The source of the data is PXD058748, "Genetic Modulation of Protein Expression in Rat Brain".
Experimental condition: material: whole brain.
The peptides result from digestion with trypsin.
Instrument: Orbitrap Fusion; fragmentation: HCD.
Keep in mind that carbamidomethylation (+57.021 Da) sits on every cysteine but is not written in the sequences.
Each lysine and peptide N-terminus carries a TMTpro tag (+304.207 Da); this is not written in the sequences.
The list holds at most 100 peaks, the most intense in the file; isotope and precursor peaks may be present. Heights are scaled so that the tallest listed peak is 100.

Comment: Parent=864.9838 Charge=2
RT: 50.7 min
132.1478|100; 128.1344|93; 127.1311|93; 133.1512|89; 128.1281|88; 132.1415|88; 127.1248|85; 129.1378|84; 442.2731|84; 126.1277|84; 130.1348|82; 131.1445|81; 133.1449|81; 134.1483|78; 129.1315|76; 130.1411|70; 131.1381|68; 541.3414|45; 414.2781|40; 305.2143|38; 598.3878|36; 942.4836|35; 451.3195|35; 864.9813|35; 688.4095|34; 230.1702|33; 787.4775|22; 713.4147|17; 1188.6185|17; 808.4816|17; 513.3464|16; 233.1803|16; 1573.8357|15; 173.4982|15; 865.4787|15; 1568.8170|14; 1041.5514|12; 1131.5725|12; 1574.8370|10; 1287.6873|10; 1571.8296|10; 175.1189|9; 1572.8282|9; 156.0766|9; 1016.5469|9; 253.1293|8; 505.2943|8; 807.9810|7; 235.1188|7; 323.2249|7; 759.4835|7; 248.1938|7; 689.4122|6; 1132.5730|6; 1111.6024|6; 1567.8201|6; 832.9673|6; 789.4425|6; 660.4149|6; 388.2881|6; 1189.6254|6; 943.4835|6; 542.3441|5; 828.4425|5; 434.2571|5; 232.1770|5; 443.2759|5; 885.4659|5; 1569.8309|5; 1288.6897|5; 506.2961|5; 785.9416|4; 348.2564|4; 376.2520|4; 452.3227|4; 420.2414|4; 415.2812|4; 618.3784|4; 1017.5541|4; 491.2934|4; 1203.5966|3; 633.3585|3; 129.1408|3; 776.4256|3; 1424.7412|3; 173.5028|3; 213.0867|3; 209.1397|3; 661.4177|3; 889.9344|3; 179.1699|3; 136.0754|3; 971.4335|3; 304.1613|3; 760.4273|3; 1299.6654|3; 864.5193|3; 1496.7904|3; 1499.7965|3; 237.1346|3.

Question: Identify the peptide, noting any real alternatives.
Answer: HVFVGGDDFK (firm, 99%)

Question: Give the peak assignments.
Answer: 126.1277 reporter ion | 127.1248 reporter ion | 127.1311 reporter ion | 128.1281 reporter ion | 128.1344 reporter ion | 129.1315 reporter ion | 129.1378 reporter ion | 129.1408 reporter ion | 130.1348 reporter ion | 130.1411 reporter ion | 131.1381 reporter ion | 131.1445 reporter ion | 132.1415 reporter ion | 132.1478 reporter ion | 133.1449 reporter ion | 133.1512 reporter ion | 134.1483 reporter ion | 305.2143 whole tag | 414.2781 a1 | 415.2812 a1 isotope | 442.2731 b1 | 443.2759 b1 isotope | 451.3195 y1 | 452.3227 y1 isotope | 513.3464 a2 | 541.3414 b2 | 542.3441 b2 isotope | 598.3878 y2 | 660.4149 a3 | 661.4177 a3 isotope | 688.4095 b3 | 689.4122 b3 isotope | 713.4147 y3 | 759.4835 a4 | 787.4775 b4 | 828.4425 y4 | 864.9813 precursor++ | 865.4787 precursor++ isotope | 885.4659 y5 | 942.4836 y6 | 943.4835 y6 isotope | 1016.5469 b7 | 1017.5541 b7 isotope | 1041.5514 y7 | 1131.5725 b8 | 1132.5730 b8 isotope | 1188.6185 y8 | 1189.6254 y8 isotope | 1287.6873 y9 | 1288.6897 y9 isotope

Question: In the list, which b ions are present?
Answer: b1, b2, b3, b4, b7 and b8.

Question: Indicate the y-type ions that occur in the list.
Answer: y1, y2, y3, y4, y5, y6, y7, y8 and y9.

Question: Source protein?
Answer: Inositol-3-phosphate synthase 1 (Isyna1, Q6AYK3), residues 296 to 305.

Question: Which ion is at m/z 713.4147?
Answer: m/z 713.4147 is assigned as y3, that is, the last 3 residues (DFK), charge 1+.